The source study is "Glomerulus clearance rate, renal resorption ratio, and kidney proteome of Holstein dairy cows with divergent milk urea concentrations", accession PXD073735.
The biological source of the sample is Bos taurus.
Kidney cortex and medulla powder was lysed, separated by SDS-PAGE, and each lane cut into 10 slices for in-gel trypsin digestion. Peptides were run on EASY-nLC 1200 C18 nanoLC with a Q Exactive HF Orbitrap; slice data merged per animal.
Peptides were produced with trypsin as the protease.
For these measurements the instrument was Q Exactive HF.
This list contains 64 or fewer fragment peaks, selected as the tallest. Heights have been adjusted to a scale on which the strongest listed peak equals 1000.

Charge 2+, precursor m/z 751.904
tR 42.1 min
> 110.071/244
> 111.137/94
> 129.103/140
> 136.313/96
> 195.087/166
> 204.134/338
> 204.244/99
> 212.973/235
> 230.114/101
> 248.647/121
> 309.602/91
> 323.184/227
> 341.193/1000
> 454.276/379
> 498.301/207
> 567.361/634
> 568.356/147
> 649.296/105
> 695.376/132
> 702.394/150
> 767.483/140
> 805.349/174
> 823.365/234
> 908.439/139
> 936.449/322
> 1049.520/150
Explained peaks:
ion	m/z
y2 +GK	204.134
y3 +H	341.193
y4 +I	454.276
y5 +L	567.361
y7 +SI	767.483
b4	498.301
b5 +C(triox)	649.296
b7 +SS	823.365
b8 +I	936.449
b9 +L	1049.520
y1-H2O	129.103
y3-H2O	323.184
b7-H2O	805.349
internal HG	195.087
imm H	110.071
Sequence: ILDRC(triox)SSILIHGK
Confidence: highly likely, 85%
Chemical formula: C63H111N19O21S | Backbone bonds with an ion: 8 of 12 | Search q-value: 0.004 | Protein: Sodium/potassium-transporting ATPase subunit alpha-1 (ATP1A1, Q08DA1) | Location: 512-524 | Organism: Bos taurus